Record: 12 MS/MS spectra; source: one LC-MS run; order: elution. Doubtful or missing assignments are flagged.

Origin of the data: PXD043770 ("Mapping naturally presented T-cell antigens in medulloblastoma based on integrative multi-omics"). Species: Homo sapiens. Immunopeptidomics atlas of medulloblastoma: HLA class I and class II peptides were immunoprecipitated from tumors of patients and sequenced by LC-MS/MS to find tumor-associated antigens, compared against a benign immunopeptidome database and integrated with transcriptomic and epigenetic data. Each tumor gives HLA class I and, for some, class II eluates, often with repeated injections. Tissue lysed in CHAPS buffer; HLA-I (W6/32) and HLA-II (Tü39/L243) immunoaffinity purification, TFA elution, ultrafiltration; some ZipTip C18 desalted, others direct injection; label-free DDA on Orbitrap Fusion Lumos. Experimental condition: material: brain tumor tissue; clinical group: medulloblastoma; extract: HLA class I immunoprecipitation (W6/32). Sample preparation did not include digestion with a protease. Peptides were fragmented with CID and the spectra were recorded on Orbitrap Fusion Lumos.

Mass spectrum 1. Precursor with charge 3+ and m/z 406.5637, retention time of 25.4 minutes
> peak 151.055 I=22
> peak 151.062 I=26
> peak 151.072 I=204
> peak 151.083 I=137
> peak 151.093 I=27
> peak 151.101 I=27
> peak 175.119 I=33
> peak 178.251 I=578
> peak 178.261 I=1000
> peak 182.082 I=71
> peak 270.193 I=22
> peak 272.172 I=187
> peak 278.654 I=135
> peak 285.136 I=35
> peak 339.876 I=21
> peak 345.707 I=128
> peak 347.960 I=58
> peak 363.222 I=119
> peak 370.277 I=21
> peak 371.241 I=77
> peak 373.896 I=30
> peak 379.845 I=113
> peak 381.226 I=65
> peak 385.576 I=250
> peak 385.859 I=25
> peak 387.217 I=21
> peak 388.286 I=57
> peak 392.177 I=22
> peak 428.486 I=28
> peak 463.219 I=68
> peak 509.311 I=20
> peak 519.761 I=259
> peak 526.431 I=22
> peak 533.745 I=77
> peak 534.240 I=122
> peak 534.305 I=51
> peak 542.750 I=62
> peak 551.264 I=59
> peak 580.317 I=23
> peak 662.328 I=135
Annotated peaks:
175.12 → y1
272.17 → y2
371.24 → y3
534.31 → y4
345.71 → y5++
270.19 → b2
381.23 → b3-H2O
Sequences that fit:
#1 RLEERYVPR	very likely

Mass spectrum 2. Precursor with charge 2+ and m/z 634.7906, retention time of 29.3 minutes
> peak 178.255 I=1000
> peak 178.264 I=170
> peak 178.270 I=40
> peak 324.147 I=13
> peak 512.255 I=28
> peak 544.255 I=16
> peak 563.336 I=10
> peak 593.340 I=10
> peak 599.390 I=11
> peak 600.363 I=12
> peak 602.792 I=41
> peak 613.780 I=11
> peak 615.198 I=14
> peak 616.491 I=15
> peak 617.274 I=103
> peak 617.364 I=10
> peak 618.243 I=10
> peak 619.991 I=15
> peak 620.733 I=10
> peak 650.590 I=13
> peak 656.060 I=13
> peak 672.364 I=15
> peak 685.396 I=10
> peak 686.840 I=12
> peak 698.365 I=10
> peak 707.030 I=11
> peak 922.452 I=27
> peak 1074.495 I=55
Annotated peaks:
1074.50 → y8
544.26 → b9++
324.15 → b3-H2O
922.45 → b8-H2O
602.79 → prec-CH4SO++
Sequences that fit:
#1 GHFENQKVM[Oxidation]Y	toss-up

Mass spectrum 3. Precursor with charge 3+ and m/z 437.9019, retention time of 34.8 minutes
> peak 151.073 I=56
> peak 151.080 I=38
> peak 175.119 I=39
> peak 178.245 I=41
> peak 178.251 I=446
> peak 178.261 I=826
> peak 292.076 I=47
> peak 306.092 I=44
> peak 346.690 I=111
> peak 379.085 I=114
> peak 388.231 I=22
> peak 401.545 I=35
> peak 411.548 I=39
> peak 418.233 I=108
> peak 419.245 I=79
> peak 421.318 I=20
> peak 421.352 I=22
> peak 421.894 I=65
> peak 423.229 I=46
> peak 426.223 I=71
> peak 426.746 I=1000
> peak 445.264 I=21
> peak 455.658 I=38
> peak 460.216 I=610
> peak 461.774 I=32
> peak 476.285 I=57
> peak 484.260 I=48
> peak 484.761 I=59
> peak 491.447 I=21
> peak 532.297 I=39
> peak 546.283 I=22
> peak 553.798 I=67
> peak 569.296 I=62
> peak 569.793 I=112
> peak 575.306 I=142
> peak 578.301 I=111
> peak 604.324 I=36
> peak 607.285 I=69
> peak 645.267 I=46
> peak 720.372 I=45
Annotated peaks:
175.12 → y1
445.26 → y3
426.75 → y6++
484.26 → y7++
460.22 → b4
607.29 → b5
720.37 → b6
569.30 → b9++
575.31 → y4-NH3
418.23 → y6-NH3++
553.80 → y8-NH3++
604.32 → y9-NH3++
484.76 → y7++ 13C
Sequences that fit:
#1 STRDFLFRNR	near certain

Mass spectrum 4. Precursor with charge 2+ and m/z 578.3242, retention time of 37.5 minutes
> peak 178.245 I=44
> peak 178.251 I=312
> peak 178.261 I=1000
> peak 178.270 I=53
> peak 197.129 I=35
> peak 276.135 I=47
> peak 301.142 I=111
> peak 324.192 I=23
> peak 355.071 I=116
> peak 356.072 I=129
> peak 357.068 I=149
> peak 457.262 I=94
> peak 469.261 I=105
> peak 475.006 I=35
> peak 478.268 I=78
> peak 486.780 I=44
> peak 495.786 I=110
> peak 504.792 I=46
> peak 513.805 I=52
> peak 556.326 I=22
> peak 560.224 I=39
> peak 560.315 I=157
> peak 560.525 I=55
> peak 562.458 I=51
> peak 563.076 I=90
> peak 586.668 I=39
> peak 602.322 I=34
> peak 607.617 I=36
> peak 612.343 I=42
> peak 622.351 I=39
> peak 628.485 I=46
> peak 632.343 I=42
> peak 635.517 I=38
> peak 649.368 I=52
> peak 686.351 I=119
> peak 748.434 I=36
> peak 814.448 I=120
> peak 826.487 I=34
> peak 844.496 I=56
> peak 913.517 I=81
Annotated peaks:
686.35 → y5
814.45 → y6
913.52 → y7
457.26 → y7++
513.81 → y8++
495.79 → b8++
276.14 → y2-H2O
324.19 → b3-H2O
844.50 → b7-H2O
486.78 → b8-H2O++
Sequences that fit:
#1 EIVKKYTQF	near certain

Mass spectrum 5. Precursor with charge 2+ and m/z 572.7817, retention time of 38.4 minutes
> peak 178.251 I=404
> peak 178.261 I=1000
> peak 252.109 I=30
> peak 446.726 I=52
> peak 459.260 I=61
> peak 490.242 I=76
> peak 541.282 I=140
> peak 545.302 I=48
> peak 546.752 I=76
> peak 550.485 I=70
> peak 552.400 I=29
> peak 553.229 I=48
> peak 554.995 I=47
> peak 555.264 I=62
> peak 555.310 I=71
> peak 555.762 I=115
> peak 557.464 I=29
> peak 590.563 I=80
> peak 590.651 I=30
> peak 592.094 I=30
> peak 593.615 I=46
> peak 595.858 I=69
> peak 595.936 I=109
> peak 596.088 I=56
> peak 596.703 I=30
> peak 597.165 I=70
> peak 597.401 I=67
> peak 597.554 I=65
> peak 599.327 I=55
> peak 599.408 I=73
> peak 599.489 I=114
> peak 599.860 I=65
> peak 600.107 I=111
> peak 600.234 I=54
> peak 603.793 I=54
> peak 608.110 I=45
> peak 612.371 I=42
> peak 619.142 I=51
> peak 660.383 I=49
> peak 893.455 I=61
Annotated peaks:
893.46 → y7
252.11 → b2
446.73 → b7++
490.24 → b8++
Sequences that fit:
#1 NHYILHNSF	likely

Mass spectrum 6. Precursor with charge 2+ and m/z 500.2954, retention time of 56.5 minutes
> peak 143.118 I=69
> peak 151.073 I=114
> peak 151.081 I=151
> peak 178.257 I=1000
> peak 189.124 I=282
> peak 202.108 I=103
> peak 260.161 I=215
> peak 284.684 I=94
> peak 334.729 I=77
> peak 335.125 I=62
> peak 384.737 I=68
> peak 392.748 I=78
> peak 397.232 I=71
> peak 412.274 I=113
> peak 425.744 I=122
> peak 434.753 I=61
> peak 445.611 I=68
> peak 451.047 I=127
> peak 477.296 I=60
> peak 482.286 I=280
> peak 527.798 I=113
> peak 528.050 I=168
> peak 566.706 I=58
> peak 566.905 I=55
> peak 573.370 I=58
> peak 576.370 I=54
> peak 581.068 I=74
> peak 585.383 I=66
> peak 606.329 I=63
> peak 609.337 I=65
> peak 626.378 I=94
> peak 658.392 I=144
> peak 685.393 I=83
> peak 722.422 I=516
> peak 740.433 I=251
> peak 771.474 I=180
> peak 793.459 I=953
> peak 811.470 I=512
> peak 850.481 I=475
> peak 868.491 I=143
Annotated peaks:
189.12 → y2
260.16 → y3
658.39 → y6
771.47 → y7
740.43 → b6
811.47 → b7
868.49 → b8
434.75 → b8++
609.34 → b5-H2O
722.42 → b6-H2O
793.46 → b7-H2O
397.23 → b7-H2O++
850.48 → b8-H2O
425.74 → b8-H2O++
Sequences that fit:
#1 EVIRELAGI	near certain

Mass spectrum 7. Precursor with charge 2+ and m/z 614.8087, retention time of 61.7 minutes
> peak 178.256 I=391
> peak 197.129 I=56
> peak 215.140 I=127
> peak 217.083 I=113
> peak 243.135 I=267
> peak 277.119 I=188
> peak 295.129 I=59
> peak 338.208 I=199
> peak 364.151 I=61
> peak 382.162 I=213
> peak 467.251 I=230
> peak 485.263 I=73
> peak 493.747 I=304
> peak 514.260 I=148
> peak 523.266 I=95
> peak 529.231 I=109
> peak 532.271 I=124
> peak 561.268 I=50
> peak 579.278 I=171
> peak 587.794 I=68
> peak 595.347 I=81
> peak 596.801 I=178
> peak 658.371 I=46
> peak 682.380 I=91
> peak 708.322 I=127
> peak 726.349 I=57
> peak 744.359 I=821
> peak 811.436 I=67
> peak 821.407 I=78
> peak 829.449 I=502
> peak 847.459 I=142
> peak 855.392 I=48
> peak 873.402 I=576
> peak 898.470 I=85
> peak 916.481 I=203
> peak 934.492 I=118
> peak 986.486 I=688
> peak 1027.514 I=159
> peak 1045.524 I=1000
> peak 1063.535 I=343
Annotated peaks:
295.13 → y2
382.16 → y3
529.23 → y4
744.36 → y6
873.40 → y7
986.49 → y8
493.75 → y8++
243.14 → b2
485.26 → b4
847.46 → b7
934.49 → b8
1063.54 → b9
532.27 → b9++
277.12 → y2-H2O
364.15 → y3-H2O
726.35 → y6-H2O
855.39 → y7-H2O
338.21 → b3-H2O
467.25 → b4-H2O
595.35 → b5-H2O
682.38 → b6-H2O
829.45 → b7-H2O
916.48 → b8-H2O
1045.52 → b9-H2O
523.27 → b9-H2O++
215.14 → a2
217.08 → int SE
Sequences that fit:
#1 EILEKSFSEF	near certain

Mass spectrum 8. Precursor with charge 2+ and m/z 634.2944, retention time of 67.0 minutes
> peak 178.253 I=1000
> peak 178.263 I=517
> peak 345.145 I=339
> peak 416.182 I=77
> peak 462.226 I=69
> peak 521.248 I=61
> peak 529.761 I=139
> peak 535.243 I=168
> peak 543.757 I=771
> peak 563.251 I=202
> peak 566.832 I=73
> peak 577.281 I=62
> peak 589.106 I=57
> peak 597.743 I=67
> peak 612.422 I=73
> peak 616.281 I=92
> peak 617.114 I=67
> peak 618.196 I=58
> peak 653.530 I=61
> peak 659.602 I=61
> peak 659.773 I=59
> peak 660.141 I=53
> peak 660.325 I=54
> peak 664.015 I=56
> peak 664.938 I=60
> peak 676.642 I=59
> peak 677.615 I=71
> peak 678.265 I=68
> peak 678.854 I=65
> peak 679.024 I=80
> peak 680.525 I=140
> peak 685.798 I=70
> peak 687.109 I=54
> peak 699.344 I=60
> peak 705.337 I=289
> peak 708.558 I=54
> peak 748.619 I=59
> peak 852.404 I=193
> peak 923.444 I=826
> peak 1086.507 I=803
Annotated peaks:
345.15 → y2
416.18 → y3
563.25 → y4
577.28 → b4
705.34 → b5
852.40 → b6
923.44 → b7
462.23 → b7++
1086.51 → b8
543.76 → b8++
535.24 → b8-NH3++
Sequences that fit:
#1 YHYLQFAYY	near certain

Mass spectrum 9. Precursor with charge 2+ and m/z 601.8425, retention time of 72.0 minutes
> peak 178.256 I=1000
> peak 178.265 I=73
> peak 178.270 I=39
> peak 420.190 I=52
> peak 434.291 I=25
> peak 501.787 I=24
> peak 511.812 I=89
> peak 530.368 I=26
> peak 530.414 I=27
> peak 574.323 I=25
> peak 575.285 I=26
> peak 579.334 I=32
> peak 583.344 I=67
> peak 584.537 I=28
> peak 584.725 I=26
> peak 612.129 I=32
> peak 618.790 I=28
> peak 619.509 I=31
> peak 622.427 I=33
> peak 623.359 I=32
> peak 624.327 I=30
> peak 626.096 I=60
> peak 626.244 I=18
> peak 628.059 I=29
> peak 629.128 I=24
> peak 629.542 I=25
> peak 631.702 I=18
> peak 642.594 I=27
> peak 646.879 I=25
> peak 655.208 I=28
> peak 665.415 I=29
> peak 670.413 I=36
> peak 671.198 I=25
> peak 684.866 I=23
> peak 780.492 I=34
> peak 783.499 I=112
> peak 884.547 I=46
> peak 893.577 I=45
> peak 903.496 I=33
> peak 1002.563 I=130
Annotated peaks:
420.19 → y3
903.50 → y7
1002.56 → y8
501.79 → y8++
670.41 → b6
783.50 → b7
884.55 → b8
Sequences that fit:
#1 TVVEKLLTNW	near certain

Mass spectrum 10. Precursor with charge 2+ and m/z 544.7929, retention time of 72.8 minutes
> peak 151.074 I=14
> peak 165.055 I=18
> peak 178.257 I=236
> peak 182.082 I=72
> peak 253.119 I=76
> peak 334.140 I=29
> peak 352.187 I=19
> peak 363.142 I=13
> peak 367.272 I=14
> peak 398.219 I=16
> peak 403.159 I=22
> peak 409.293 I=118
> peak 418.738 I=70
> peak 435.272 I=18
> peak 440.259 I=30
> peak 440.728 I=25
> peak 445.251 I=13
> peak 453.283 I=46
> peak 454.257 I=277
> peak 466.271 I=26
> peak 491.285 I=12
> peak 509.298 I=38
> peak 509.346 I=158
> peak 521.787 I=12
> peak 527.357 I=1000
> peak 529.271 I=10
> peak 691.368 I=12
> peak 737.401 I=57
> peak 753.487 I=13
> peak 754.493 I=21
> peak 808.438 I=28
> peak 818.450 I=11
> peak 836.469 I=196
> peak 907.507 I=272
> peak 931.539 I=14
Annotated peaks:
182.08 → y1
253.12 → y2
352.19 → y3
691.37 → y6
398.22 → b3
737.40 → b6
836.47 → b7
418.74 → b7++
907.51 → b8
454.26 → b8++
445.25 → b8-H2O++
Sequences that fit:
#1 FHLPLEVAY	near certain

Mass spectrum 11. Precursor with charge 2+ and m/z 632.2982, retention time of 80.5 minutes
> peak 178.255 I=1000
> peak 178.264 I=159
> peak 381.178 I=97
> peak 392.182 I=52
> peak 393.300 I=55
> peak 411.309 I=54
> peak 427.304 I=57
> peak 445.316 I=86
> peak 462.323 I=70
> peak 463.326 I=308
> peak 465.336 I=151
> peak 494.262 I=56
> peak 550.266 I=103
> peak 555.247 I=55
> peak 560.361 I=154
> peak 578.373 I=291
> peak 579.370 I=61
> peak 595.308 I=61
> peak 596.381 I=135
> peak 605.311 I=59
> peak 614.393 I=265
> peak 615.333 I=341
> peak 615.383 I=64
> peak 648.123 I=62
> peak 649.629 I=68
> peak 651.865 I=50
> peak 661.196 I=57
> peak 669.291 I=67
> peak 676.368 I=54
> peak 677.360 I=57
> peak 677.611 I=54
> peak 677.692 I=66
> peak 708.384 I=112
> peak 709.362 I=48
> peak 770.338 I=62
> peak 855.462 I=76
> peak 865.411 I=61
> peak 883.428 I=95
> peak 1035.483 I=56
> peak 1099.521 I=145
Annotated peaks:
381.18 → y3
494.26 → y4
595.31 → y5
1035.48 → y8
392.18 → b3
555.25 → b4
669.29 → b5
770.34 → b6
883.43 → b7
865.41 → b7-H2O
Sequences that fit:
#1 DLYYNTITNF	very likely

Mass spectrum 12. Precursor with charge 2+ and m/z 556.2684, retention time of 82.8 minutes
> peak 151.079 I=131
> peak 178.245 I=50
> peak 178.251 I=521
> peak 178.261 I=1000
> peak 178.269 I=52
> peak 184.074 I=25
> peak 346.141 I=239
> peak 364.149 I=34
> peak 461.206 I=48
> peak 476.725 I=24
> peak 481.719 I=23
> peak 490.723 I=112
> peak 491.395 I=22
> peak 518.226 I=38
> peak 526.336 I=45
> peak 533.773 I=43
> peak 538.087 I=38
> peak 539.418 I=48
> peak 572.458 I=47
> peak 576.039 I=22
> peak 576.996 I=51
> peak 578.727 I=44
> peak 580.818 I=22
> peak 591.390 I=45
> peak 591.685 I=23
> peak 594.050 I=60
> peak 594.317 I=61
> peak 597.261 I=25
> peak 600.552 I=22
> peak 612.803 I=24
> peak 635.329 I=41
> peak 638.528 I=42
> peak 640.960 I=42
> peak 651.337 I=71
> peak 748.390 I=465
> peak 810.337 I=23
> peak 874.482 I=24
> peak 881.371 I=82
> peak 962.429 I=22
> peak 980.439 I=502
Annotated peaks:
594.32 → y5
651.34 → y6
748.39 → y7
364.15 → b3
461.21 → b4
518.23 → b5
980.44 → b9
346.14 → b3-H2O
962.43 → b9-H2O
Sequences that fit:
#1 ESFPGIYDAL	likely
#2 ESFPGIYDAI	long shot
The I/L forms fit the peaks equally well.